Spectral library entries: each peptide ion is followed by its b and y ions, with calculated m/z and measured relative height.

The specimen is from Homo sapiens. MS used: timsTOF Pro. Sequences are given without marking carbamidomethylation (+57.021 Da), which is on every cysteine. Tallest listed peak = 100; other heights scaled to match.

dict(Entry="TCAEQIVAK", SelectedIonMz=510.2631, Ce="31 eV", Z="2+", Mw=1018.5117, m_z=np.array([918.471, 873.413, 758.441, 687.404, 430.302, 317.218]), height=np.array([28, 65, 100, 67, 49, 54]), label=["y8", "b8", "y7", "y6", "y4", "y3"])

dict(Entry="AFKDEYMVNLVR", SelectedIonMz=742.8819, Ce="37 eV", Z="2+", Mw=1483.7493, m_z=np.array([1138.556, 1023.529, 984.450, 894.487, 754.341, 731.423, 600.383, 591.277, 462.235]), height=np.array([83, 58, 39, 54, 36, 71, 100, 93, 55]), label=["y9", "y8", "b8", "y7", "b6", "y6", "y5", "b5", "b4"])

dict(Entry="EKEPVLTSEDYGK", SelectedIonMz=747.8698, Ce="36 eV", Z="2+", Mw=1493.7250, m_z=np.array([1237.595, 1128.542, 1108.552, 1011.499, 912.431, 884.472, 799.347, 698.299, 696.393, 611.267, 583.309, 484.240, 387.187, 367.198, 258.145]), height=np.array([44, 33, 100, 66, 53, 43, 50, 94, 44, 23, 40, 75, 74, 46, 54]), label=["y11", "b10", "y10", "y9", "y8", "b8", "y7", "y6", "b6", "y5", "b5", "b4", "b3", "y3", "b2"])

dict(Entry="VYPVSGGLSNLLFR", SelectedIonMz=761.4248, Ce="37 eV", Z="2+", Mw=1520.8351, m_z=np.array([1259.711, 1162.658, 1063.589, 976.557, 919.536, 862.515, 749.430, 662.398, 603.314]), height=np.array([44, 76, 87, 33, 100, 89, 95, 79, 11]), label=["y12", "y11", "y10", "y9", "y8", "y7", "y6", "y5", "b6"])

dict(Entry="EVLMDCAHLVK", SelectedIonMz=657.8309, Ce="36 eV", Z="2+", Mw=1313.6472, m_z=np.array([1086.543, 1069.480, 973.459, 956.396, 842.419, 496.324, 342.202]), height=np.array([67, 36, 83, 100, 100, 79, 93]), label=["y9", "b9", "y8", "b8", "y7", "y4", "b3"])

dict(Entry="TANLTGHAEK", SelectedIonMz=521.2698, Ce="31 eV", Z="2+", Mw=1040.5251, m_z=np.array([940.485, 869.448, 755.405, 642.321, 541.273, 484.251, 400.219, 347.193]), height=np.array([26, 33, 34, 66, 93, 67, 49, 100]), label=["y9", "y8", "y7", "y6", "y5", "y4", "b4", "y3"])

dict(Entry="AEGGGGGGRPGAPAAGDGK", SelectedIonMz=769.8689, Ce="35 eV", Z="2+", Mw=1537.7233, m_z=np.array([1338.651, 1335.604, 924.428, 840.421, 615.310, 376.183]), height=np.array([5, 30, 30, 100, 40, 33]), label=["y17", "b17", "b12", "y10", "y7", "y4"])

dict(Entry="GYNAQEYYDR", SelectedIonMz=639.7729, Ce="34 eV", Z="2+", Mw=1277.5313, m_z=np.array([1058.454, 944.411, 873.374, 745.315, 616.273]), height=np.array([34, 52, 65, 38, 100]), label=["y8", "y7", "y6", "y5", "y4"])

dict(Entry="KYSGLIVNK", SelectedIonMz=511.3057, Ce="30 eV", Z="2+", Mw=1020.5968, m_z=np.array([893.509, 875.499, 761.456, 730.446, 662.387, 643.414, 586.392, 549.303, 436.219, 360.224, 261.156]), height=np.array([48, 23, 33, 55, 42, 100, 33, 19, 30, 37, 64]), label=["y8", "b8", "b7", "y7", "b6", "y6", "y5", "b5", "b4", "y3", "y2"])

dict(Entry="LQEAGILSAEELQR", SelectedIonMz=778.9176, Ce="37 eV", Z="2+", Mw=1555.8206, m_z=np.array([1443.744, 1315.685, 1254.658, 1186.643, 1115.605, 1058.584, 945.500, 883.488, 832.416, 812.451, 745.384, 725.419, 674.347, 612.335, 545.304, 499.251, 442.230, 416.262, 371.193, 242.150]), height=np.array([26, 7, 25, 65, 65, 22, 100, 31, 61, 23, 32, 48, 29, 26, 27, 42, 75, 21, 37, 49]), label=["y13", "y12", "b12", "y11", "y10", "y9", "y8", "b9", "y7", "b8", "y6", "b7", "y5", "b6", "y4", "b5", "b4", "y3", "b3", "b2"])

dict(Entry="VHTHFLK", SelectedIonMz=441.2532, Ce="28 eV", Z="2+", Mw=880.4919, m_z=np.array([782.431, 735.394, 645.372, 622.310, 544.324, 237.135]), height=np.array([61, 23, 42, 66, 88, 100]), label=["y6", "b6", "y5", "b5", "y4", "b2"])

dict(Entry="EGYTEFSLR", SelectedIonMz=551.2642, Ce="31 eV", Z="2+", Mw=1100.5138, m_z=np.array([972.479, 915.457, 752.394, 651.346, 522.303, 375.235, 288.203]), height=np.array([17, 19, 50, 46, 100, 32, 16]), label=["y8", "y7", "y6", "y5", "y4", "y3", "y2"])